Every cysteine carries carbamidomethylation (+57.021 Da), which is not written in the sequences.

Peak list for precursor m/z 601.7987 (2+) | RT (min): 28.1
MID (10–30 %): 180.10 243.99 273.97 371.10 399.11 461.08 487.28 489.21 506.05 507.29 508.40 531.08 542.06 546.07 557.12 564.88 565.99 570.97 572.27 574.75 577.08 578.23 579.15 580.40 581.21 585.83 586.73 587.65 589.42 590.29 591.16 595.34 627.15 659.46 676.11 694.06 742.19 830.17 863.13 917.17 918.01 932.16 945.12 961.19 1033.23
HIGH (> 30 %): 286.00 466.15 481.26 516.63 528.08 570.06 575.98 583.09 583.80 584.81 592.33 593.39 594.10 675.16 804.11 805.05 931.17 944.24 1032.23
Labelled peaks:
461.08,y4
575.98,y5
675.16,y6
804.11,y7
917.17,y8
1032.23,y9
516.63,y9++
286.00,b3
399.11,b4
528.08,b5
627.15,b6
742.19,b7
371.10,a4
592.33,p-H2O++
577.08,y5 iso1
676.11,y6 iso1
805.05,y7 iso1
918.01,y8 iso1
1033.23,y9 iso1
Likeliest peptide: VADIEVDGQEK [secure]
Mods: none
Formula: C50H83N13O21
Calculated monoisotopic mass: 1201.5826 Da
Mass error: +0.2 ppm
Neutral mass: 1201.583 Da
Residues whose order the peaks leave open: V1-A2, G8-K11

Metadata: Digest: trypsin. Method used for fragmentation: CID. Low-resolution MS/MS; allow 0.5 m/z on fragment masses.